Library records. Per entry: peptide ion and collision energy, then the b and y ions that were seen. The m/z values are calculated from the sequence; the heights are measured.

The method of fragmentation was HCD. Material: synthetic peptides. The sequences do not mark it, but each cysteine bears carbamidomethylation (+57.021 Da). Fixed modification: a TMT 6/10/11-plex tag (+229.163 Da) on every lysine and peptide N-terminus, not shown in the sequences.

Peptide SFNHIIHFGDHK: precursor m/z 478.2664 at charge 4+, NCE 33
941.541 -> 4 = b6, 832.451 -> 21 = y5, 828.457 -> 5 = b5, 715.372 -> 35 = b4, 699.362 -> 16 = b10²⁺,
685.383 -> 23 = y4, 628.362 -> 6 = y3, 598.343 -> 32 = y8²⁺, 578.314 -> 96 = b3, 541.801 -> 83 = y7²⁺,
539.803 -> 9 = b7²⁺, 513.335 -> 39 = y2, 485.259 -> 68 = y6²⁺, 466.577 -> 5 = b10³⁺, 444.917 -> 11 = y9³⁺,
416.729 -> 42 = y5²⁺, 414.732 -> 22 = b5²⁺, 376.276 -> 65 = y1, 358.190 -> 100 = b4²⁺, 343.195 -> 8 = y4²⁺,
323.842 -> 4 = y6³⁺, 317.202 -> 4 = b1, 314.684 -> 5 = y3²⁺, 257.171 -> 36 = y2²⁺

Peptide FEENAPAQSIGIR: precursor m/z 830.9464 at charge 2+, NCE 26
1486.774 -> 25 = b12, 1373.690 -> 14 = b11, 1316.668 -> 15 = b10, 1284.654 -> 40 = y12, 1203.584 -> 15 = b9,
1155.612 -> 42 = y11, 1116.552 -> 19 = b8, 1026.569 -> 47 = y10, 988.494 -> 14 = b7, 917.457 -> 5 = b6,
912.526 -> 30 = y9, 841.489 -> 81 = y8, 820.404 -> 100 = b5, 749.367 -> 44 = b4, 744.436 -> 4 = y7,
673.399 -> 4 = y6, 635.324 -> 45 = b3, 545.341 -> 13 = y5, 506.281 -> 50 = b2, 458.309 -> 8 = y4,
377.239 -> 45 = b1, 345.224 -> 14 = y3, 288.203 -> 2 = y2, 175.119 -> 50 = y1

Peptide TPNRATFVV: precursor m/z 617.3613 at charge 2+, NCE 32
1116.636 -> 2 = b8, 1017.568 -> 6 = b7, 903.505 -> 52 = y8, 870.500 -> 4 = b6, 698.415 -> 2 = b4,
692.409 -> 2 = y6, 558.822 -> 100 = b8²⁺, 542.314 -> 5 = b3, 509.288 -> 42 = b7²⁺, 435.753 -> 10 = b6²⁺,
385.230 -> 6 = b5²⁺, 364.223 -> 2 = y3, 349.711 -> 19 = b4²⁺, 331.218 -> 62 = b1, 217.155 -> 17 = y2,
118.086 -> 4 = y1

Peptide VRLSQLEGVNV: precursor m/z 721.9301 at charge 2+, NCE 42
1325.774 -> 2 = b10, 1211.731 -> 2 = b9, 1112.662 -> 41 = b8, 1055.641 -> 22 = b7, 926.598 -> 6 = b6,
813.514 -> 19 = b5, 685.456 -> 9 = b4, 663.391 -> 15 = b10²⁺, 606.369 -> 16 = b9²⁺, 598.424 -> 2 = b3,
556.835 -> 100 = b8²⁺, 528.324 -> 79 = b7²⁺, 485.340 -> 9 = b2, 463.803 -> 22 = b6²⁺, 407.261 -> 33 = b5²⁺,
329.239 -> 17 = b1, 232.129 -> 24 = y2, 118.086 -> 5 = y1

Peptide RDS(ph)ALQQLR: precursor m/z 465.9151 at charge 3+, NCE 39
728.441 -> 29 = y6, 657.404 -> 30 = y5, 544.320 -> 71 = y4, 501.298 -> 8 = b2, 490.742 -> 11 = b6²⁺,
426.713 -> 5 = b5²⁺, 416.262 -> 37 = y3, 334.652 -> 9 = b3²⁺, 288.203 -> 20 = y2, 251.153 -> 99 = b2²⁺,
193.639 -> 27 = b1²⁺, 175.119 -> 100 = y1

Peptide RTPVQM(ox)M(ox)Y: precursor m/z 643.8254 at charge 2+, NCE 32
811.499 -> 99 = b5, 800.332 -> 22 = y6, 683.440 -> 45 = b4, 553.288 -> 40 = b7²⁺, 487.319 -> 28 = b2,
479.771 -> 100 = b6²⁺, 406.253 -> 74 = b5²⁺, 386.271 -> 26 = b1, 329.117 -> 39 = y2, 182.081 -> 40 = y1

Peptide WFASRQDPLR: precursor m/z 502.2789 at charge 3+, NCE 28
665.859 -> 7 = b9²⁺, 634.355 -> 2 = b3, 628.341 -> 1 = y5, 609.317 -> 3 = b8²⁺, 563.318 -> 2 = b2,
560.790 -> 100 = b7²⁺, 545.294 -> 1 = y9²⁺, 503.277 -> 3 = b6²⁺, 439.248 -> 4 = b5²⁺, 416.250 -> 1 = b1,
385.256 -> 53 = y3, 175.119 -> 13 = y1

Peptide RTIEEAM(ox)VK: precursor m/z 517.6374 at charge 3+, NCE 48
929.525 -> 10 = b6, 858.488 -> 16 = b5, 729.446 -> 10 = b4, 622.380 -> 2 = y3, 600.403 -> 4 = b3,
538.784 -> 2 = b7²⁺, 487.319 -> 5 = b2, 475.344 -> 51 = y2, 465.266 -> 29 = b6²⁺, 429.748 -> 65 = b5²⁺,
386.271 -> 12 = b1, 376.276 -> 100 = y1, 365.226 -> 43 = b4²⁺, 300.705 -> 5 = b3²⁺, 244.163 -> 16 = b2²⁺,
193.639 -> 8 = b1²⁺